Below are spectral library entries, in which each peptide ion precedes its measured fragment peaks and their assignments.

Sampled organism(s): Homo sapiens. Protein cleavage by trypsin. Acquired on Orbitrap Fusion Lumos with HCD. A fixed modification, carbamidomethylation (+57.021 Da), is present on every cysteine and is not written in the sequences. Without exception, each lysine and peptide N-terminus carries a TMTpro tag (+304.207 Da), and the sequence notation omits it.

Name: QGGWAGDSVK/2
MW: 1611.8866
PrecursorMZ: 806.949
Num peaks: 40
230.170 40
233.180 12
305.214 26 whole tag
388.288 9
405.278 10 a1
433.272 61 b1
451.319 77 y1
490.294 16 b2
547.315 27 b3
550.388 16 y2
637.420 59 y3
657.389 15
705.400 24 a4
708.348 9
733.395 35 b4
743.420 14
752.446 13 y4
774.965 25
775.420 17
797.946 15 prec-H2O++
798.437 12 prec-NH3++
804.431 40 b5
809.468 45 y5
861.454 12 b6
880.505 37 y6
976.480 81 b7
1063.512 30 b8
1066.584 11 y7
1123.605 10 y8
1134.583 9 a9
1162.582 29 b9
1180.625 46 y9
1308.684 17
1383.730 21
1440.756 10
1451.757 45
1452.756 57
1455.766 59
1456.771 68
1457.775 100
ID confidence: 0.99

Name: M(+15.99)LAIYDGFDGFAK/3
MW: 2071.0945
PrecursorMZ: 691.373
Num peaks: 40
120.081 44 Imm-F
136.076 27 Imm-Y
177.102 9
230.170 7
279.097 9 YD internal
305.214 8 whole tag
318.689 21
320.124 12 DGF internal
336.119 14 YDG internal
375.231 8
435.151 7 DGFD internal
437.182 6
450.317 6
451.320 83 y1
452.249 13 b1
521.354 6
522.357 100 y2
565.333 21 b2
572.372 10 b3-CH4SO
575.798 15
598.214 6
636.371 60 b3
669.425 16 y3
685.456 14 b4-CH4SO
721.412 7
721.914 8
726.446 33 y4
749.454 92 b4
756.931 11
757.432 13
806.967 7
841.473 24 y5
848.519 6 b5-CH4SO
912.517 21 b5
963.546 8 b6-CH4SO
1027.545 15 b6
1053.534 7
1084.566 33 b7
1150.588 6
1403.681 6 b10
ID confidence: 0.99